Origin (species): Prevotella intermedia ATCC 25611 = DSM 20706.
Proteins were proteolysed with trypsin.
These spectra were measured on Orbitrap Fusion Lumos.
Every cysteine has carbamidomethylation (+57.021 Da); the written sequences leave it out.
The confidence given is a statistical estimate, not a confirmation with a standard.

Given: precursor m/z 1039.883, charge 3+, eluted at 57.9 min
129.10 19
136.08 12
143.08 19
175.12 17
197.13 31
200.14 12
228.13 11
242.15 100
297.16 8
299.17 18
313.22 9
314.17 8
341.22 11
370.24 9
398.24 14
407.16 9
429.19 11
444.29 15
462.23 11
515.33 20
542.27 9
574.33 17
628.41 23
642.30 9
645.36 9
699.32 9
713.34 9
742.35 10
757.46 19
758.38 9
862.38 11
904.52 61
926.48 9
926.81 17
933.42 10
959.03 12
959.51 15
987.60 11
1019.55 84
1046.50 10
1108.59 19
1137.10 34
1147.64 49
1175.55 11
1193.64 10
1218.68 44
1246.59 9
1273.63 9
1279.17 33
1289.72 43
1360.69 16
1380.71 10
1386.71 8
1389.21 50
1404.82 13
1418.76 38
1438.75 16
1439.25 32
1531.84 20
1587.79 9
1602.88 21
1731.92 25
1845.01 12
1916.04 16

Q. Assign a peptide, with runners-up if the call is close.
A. {"AAVVGYGNIGHYAIEALEAAKDFEIAGIVR": 0.99}

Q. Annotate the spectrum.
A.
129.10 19 unknown
136.08 12 immonium Y
143.08 19 b2
175.12 17 y1
197.13 31 unknown
200.14 12 AK internal
228.13 11 NI internal
242.15 100 b3
297.16 8 unknown
299.17 18 unknown
313.22 9 a4
314.17 8 AIE internal
341.22 11 b4
370.24 9 y3-NH3
398.24 14 b5
407.16 9 unknown
429.19 11 GHYA internal
444.29 15 y4
462.23 11 AKDF internal
515.33 20 y5
542.27 9 unknown
574.33 17 y10 2+
628.41 23 y6
642.30 9 unknown
645.36 9 y12 2+
699.32 9 unknown
713.34 9 unknown
742.35 10 unknown
757.46 19 y7
758.38 9 b15 2+
862.38 11 unknown
904.52 61 y8
926.48 9 unknown
926.81 17 unknown
933.42 10 unknown
959.03 12 unknown
959.51 15 unknown
987.60 11 unknown
1019.55 84 y9
1046.50 10 unknown
1108.59 19 y20 2+
1137.10 34 y21 2+
1147.64 49 y10
1175.55 11 unknown
1193.64 10 y22 2+
1218.68 44 y11
1246.59 9 unknown
1273.63 9 b13
1279.17 33 y24 2+
1289.72 43 y12
1360.69 16 y25 2+
1380.71 10 y26-NH3 2+
1386.71 8 b14
1389.21 50 y26 2+
1404.82 13 unknown
1418.76 38 y13
1438.75 16 y27 2+
1439.25 32 y27 2+ isotope
1531.84 20 y14
1587.79 9 unknown
1602.88 21 y15
1731.92 25 y16
1845.01 12 y17
1916.04 16 y18

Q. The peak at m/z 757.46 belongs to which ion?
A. Identity of m/z 757.46: y7 - the last 7 residues (EIAGIVR), charge 1+.